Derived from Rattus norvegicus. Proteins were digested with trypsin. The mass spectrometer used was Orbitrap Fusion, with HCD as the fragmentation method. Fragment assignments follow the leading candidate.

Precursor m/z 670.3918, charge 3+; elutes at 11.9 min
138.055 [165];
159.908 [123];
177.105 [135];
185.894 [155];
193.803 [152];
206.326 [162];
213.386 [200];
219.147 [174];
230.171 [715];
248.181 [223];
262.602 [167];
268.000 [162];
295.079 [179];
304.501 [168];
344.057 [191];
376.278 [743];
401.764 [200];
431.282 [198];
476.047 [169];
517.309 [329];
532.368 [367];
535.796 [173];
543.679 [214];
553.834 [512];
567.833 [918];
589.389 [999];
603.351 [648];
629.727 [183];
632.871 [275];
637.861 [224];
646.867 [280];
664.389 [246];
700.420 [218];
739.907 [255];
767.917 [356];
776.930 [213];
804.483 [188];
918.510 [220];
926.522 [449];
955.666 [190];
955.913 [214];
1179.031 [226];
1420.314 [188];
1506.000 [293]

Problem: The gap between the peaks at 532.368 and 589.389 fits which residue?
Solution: Observed difference: 57.021. Matching residue: glycine (G). Residue mass: 57.021.

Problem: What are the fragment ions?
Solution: 376.28 -> y1 +K(tmt); 532.37 -> y3 +GV; 589.39 -> y4 +G; 804.48 -> y6 +SQ; 401.76 -> b3(2+) +(tmt)-K(tmt)QS; 517.31 -> b6(2+) +SSG; 567.83 -> b7(2+) +T; 603.35 -> b8(2+) +A; 646.87 -> b9(2+) +S; 767.92 -> b12(2+) +QGG; 700.42 -> y5-NH3; 637.86 -> b9-H2O(2+); 664.39 -> prec-H2O(3+); 230.17 -> whole tag

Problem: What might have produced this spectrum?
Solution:
* (tmt)-K(tmt)QSSSGTASQGGVK(tmt)	99%

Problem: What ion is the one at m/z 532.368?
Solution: m/z: 532.368 | Ion: y3 | Description: the last 3 residues (GVK), charge 1+

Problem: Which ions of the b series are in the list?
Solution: b3, b6, b7, b8, b9 and b12.

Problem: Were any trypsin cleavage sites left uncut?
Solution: 1; cleavage was missed after K1.

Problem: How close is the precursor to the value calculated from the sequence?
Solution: m/z calculated: 670.3913. Resulting error: +0.7 ppm.